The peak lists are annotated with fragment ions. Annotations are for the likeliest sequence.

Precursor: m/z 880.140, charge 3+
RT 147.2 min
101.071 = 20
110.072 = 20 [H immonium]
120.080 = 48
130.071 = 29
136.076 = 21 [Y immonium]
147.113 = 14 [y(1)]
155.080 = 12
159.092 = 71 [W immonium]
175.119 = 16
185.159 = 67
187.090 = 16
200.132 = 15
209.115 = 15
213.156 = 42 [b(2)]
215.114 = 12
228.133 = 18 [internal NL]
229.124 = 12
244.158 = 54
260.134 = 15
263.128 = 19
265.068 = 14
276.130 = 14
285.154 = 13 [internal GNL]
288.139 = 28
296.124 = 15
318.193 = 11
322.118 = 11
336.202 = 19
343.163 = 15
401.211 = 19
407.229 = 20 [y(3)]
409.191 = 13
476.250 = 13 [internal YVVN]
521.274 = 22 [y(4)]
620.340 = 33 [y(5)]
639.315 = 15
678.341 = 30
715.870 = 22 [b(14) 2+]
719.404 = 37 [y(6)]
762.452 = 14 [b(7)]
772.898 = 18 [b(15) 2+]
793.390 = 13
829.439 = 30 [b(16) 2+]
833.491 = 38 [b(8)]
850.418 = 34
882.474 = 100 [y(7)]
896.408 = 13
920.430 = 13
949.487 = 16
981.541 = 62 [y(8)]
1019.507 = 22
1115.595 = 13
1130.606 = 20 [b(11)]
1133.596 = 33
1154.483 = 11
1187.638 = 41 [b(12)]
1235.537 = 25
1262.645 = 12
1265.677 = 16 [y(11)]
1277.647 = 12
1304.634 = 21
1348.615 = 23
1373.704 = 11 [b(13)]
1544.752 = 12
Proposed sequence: LVEGILHAPEAGWGNLVYVVNYPK [99%]
PTMs: none
Formula: C125H188N30O33
Explained intensity: 46%
Bonds covered: 15 of 23
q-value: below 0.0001
Observed mass: 2637.398 Da
Order not shown by the fragments: L1-V2, E3-H7, P9-A11, Y22-P23

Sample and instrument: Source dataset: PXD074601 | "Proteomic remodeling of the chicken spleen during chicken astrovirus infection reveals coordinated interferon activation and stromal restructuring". The analysed material came from Gallus gallus. Sample details: strain: specific-pathogen-free White Leghorn; material: spleen; time: 4 days post-infection. Enzyme: trypsin. Instrument used: Q Exactive.